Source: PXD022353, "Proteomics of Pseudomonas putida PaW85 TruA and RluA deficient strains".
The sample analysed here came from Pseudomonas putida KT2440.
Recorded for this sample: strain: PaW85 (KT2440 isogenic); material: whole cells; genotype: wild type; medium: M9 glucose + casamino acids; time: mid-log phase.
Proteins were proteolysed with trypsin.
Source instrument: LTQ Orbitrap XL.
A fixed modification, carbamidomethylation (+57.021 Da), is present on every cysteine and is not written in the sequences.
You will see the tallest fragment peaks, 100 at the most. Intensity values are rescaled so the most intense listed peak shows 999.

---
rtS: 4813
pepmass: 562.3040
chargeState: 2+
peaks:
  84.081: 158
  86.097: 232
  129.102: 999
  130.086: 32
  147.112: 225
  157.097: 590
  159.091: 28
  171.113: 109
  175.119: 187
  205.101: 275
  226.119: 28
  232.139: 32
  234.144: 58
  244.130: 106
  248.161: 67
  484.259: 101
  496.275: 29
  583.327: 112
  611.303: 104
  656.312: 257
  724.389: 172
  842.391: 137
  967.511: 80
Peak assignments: immonium K-NH3 84.08 | immonium L/I 86.10 | a2 129.10 | y1-NH3 130.09 | y1 147.11 | b2 157.10 | a3 244.13 | y2 248.16 | y8++ 484.26 | y4 496.28 | y5 611.30 | y6 724.39 | y8 967.51
Top candidate: GVDKIDFTTK - confident
Modifications: none
Elemental formula: C50H82N12O17
Theoretical neutral mass: 1122.5921 Da
Mass error: +1.2 ppm
Intensity explained: 70%
Bond coverage: 6 of 9
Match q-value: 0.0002
Organism: Pseudomonas putida
Stretches of unproven order: G1-V2, D3-K4, F7-T8